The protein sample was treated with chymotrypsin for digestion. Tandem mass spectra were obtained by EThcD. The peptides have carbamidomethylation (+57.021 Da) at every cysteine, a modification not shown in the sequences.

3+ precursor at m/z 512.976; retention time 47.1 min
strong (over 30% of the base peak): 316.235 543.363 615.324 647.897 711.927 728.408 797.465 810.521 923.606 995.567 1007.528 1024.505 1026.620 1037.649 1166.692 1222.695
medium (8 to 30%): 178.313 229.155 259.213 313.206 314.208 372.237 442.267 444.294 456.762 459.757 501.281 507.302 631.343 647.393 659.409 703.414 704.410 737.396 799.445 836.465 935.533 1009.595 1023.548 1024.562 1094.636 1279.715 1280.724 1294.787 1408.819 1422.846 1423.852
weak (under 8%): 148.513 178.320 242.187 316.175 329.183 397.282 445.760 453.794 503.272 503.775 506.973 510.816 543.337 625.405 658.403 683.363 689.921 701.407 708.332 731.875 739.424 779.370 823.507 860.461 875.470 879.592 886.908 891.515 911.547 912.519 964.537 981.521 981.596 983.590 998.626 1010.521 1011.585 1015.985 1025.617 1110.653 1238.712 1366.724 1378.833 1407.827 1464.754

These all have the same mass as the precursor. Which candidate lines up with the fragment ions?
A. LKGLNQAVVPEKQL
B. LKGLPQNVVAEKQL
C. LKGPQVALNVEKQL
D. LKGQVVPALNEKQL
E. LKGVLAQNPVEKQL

D (LKGQVVPALNEKQL). Count the b, y, c and z ions that match: 23 for A, 19 for B, 20 for C, 35 for D and 20 for E.

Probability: 0.99
Interpreted peaks:
m/z 242.19: b2
m/z 259.21: c2
m/z 313.21: b6(2+)
m/z 316.18: y5(2+)
m/z 316.24: c3
m/z 372.24: z3
m/z 444.29: c4
m/z 453.79: b9(2+)
m/z 456.76: y8(2+)
m/z 501.28: z4
m/z 506.97: precursor-H2O(3+)
m/z 507.30: precursor-NH3(3+)
m/z 510.82: b10(2+)
m/z 543.36: c5
m/z 615.32: z5
m/z 625.41: b6
m/z 631.34: y5
m/z 647.90: c12(2+)
m/z 703.41: b13(2+)
m/z 704.41: z13(2+)
m/z 711.93: c13(2+)
m/z 728.41: z6
m/z 799.45: z7
m/z 810.52: c8
m/z 912.52: y8
m/z 923.61: c9
m/z 995.57: z9
m/z 1011.59: y9
m/z 1037.65: c10
m/z 1094.64: z10
m/z 1110.65: y10
m/z 1166.69: c11
m/z 1222.70: z11
m/z 1238.71: y11
m/z 1279.72: z12
m/z 1280.72: z12+H
m/z 1294.79: c12
m/z 1408.82: z13+H
m/z 1422.85: c13